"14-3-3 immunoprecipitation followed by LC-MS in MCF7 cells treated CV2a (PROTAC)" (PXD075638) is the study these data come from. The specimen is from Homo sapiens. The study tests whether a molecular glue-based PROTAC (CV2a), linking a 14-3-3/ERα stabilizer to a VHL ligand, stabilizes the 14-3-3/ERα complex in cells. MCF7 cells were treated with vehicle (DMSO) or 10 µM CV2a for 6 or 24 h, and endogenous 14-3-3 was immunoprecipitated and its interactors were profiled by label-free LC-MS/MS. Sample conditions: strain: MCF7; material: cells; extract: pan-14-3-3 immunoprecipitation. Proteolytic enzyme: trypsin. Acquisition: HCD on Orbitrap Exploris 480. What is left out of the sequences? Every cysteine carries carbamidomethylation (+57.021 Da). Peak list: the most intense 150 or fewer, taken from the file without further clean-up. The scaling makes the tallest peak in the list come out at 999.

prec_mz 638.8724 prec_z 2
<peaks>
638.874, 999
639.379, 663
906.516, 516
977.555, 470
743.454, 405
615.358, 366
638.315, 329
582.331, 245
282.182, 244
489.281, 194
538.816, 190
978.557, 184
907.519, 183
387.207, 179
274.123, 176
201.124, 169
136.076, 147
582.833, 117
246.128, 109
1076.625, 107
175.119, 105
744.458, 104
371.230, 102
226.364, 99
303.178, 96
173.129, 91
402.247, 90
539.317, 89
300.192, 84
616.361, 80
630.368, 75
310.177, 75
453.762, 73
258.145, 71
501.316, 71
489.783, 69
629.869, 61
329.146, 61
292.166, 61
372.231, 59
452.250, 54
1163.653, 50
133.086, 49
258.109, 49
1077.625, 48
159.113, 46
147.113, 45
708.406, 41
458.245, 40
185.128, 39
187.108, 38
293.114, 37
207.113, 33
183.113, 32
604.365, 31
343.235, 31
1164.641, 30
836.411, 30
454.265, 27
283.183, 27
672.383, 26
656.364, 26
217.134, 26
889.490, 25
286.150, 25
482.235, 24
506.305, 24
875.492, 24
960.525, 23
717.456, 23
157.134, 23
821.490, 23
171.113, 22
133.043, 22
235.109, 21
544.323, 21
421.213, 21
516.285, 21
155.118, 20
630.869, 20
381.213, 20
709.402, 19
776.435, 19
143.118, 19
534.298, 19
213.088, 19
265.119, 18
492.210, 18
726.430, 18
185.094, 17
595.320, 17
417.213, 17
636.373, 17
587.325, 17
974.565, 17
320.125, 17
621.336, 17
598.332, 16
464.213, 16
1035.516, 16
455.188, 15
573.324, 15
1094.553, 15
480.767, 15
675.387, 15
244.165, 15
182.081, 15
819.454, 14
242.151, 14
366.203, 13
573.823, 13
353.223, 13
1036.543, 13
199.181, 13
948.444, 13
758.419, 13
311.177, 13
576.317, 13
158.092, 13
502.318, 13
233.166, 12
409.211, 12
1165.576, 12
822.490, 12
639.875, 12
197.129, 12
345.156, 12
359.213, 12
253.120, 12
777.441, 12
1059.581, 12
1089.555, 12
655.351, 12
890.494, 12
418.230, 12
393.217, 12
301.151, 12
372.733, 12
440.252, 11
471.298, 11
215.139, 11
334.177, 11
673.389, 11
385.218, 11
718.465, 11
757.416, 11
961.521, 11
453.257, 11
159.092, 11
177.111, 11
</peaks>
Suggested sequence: LSVAYKNVVGAR, 0.99
Modified residues: none | Calculated mass: 1275.7299 Da | Precursor mass error: +0.3 ppm | Matched intensity: 74% | Bonds covered: 10 of 11 | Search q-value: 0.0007 | Stretches of unproven order: G10-A11
Matched peaks: y_1+ = 175.119 | y_3+ = 303.178 | y_4+ = 402.247 | y_5+ = 501.316 | y_6+ = 615.358 | y_7+ = 743.454 | y_8+ = 906.516 | y_8++ = 453.762 | y_9+ = 977.555 | y_9++ = 489.281 | y_10+ = 1076.625 | y_10++ = 538.816 | y_11+ = 1163.653 | y_11++ = 582.331 | b_2+ = 201.124 | b_3+ = 300.192 | b_4+ = 371.230 | b_5+ = 534.298 | b_7+ = 776.435 | b_8+ = 875.492 | b_9+ = 974.565 | y_1-NH3+ = 158.092 | y_3-NH3+ = 286.150 | y_4-NH3+ = 385.218 | y_6-NH3+ = 598.332 | y_7-NH3+ = 726.430 | y_8-NH3+ = 889.490 | y_9-NH3+ = 960.525 | y_9-NH3++ = 480.767 | y_11-H2O++ = 573.324 | b_2-H2O+ = 183.113 | b_3-H2O+ = 282.182 | b_4-H2O+ = 353.223 | b_5-H2O+ = 516.285 | b_7-H2O+ = 758.419 | a_2+ = 173.129 | a_4+ = 343.235 | precursor-H2O++ = 629.869 | precursor++ = 638.874 | internal VA-CO = 143.118 | internal SV-CO = 159.113 | internal VA = 171.113 | internal SV = 187.108 | internal AY-CO = 207.113 | internal AY = 235.109 | internal SVA = 258.145 | internal YK = 292.166 | internal VAY = 334.177 | Imm-Y = 136.076 | b_3-H2O+ isotope = 283.183 | y_8++ isotope = 454.265 | y_9++ isotope = 489.783 | y_5+ isotope = 502.318 | y_10++ isotope = 539.317 | y_11-H2O++ isotope = 573.823 | y_11++ isotope = 582.833 | y_6+ isotope = 616.361 | precursor-H2O++ isotope = 630.368 | precursor-H2O++ 2nd isotope = 630.869 | precursor++ isotope = 639.379 | precursor++ 2nd isotope = 639.875 | y_7+ isotope = 744.458 | b_7+ isotope = 777.441 | y_8-NH3+ isotope = 890.494 | y_8+ isotope = 907.519 | y_9-NH3+ isotope = 961.521 | y_9+ isotope = 978.557 | y_10+ isotope = 1077.625